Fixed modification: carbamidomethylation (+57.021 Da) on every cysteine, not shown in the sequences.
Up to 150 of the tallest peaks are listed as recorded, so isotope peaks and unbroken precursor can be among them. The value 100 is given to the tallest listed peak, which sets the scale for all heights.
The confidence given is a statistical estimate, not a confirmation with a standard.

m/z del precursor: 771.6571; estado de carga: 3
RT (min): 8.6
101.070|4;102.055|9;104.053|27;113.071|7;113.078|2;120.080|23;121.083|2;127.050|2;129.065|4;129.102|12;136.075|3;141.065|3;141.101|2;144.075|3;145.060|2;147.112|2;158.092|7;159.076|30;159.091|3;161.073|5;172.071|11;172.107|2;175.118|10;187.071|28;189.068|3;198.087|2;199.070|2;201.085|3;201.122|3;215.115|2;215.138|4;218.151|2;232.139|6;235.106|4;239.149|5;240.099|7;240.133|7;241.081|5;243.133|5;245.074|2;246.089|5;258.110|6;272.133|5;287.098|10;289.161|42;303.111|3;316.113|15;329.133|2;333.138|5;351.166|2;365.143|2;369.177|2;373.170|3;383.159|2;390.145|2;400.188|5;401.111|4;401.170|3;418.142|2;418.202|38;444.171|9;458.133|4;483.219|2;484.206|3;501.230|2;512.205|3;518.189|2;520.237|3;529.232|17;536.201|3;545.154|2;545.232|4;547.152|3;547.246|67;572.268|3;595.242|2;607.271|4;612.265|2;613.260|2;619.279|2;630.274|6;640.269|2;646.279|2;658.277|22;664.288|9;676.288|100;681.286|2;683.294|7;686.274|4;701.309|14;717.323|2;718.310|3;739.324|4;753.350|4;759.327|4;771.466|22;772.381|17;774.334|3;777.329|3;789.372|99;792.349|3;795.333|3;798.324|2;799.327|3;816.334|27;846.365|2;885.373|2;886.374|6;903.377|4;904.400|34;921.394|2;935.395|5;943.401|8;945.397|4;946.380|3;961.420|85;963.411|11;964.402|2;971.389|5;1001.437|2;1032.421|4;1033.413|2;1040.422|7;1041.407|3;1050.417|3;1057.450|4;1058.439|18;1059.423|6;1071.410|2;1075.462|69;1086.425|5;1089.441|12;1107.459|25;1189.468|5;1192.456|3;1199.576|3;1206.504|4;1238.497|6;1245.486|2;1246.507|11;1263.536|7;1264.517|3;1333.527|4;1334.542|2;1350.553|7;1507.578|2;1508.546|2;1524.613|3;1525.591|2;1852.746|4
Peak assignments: 175.118 (y1+) | 232.139 (y2+) | 289.161 (y3+) | 418.202 (y4+) | 547.246 (y5+) | 676.288 (y6+) | 789.372 (y7+) | 904.400 (y8+) | 961.420 (y9+) | 1075.462 (y10+) | 1206.504 (y11+) | 1263.536 (y12+) | 1350.553 (y13+) | 935.395 (y17++) | 187.071 (b2+) | 316.113 (b3+) | 444.171 (b4+) | 572.268 (b5+) | 701.309 (b6+) | 816.334 (b7+) | 963.411 (b8+) | 1107.459 (b10+) | 1238.497 (b11+) | 1041.407 (b19++) | 158.092 (y1-NH3+) | 215.115 (y2-NH3+) | 272.133 (y3-NH3+) | 529.232 (y5-H2O+) | 658.277 (y6-H2O+) | 943.401 (y9-H2O+) | 1057.450 (y10-H2O+) | 1058.439 (y10-NH3+) | 1189.468 (y11-NH3+) | 595.242 (y11-NH3++) | 1246.507 (y12-NH3+) | 1333.527 (y13-NH3+) | 1852.746 (y17-NH3+) | 683.294 (b6-H2O+) | 798.324 (b7-H2O+) | 945.397 (b8-H2O+) | 946.380 (b8-NH3+) | 1032.421 (b9-H2O+) | 1089.441 (b10-H2O+) | 545.232 (b10-H2O++) | 159.076 (a2+) | 127.050 (internal SG-H2O) | 144.075 (internal NG-CO) | 145.060 (internal SG) | 161.073 (internal GM-CO) | 172.071 (internal NG) | 189.068 (internal GM) | 201.085 (internal AE) | 215.138 (internal LE-CO) | 235.106 (internal FS) | 240.099 (internal EQ-H2O) | 243.133 (internal LE) | 246.089 (internal MN) | 258.110 (internal EQ) | 287.098 (internal NGD) | 303.111 (internal GMN) | 373.170 (internal KED) | 390.145 (internal SGMN) | 501.230 (internal QKED) | 520.237 (internal KEDF) | 101.070 (imm Q) | 102.055 (imm E) | 104.053 (imm M) | 120.080 (imm F) | 121.083 (imm F isotope)
Likeliest peptide: DAEQKEDFSGMNGDLEEEGGR
Confidence: 99%
Modifications: none
Molecular formula: C92H141N27O41S
Calculated monoisotopic mass: 2311.9499 Da
Error: -0.2 ppm
Explained intensity: 78%
Cleavages seen: 19 of 20
Observed mass: 2311.949 Da

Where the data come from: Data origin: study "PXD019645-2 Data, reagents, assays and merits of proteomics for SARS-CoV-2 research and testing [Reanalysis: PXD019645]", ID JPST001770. Protease for the digest: trypsin. The measurements were made on Orbitrap Fusion Lumos.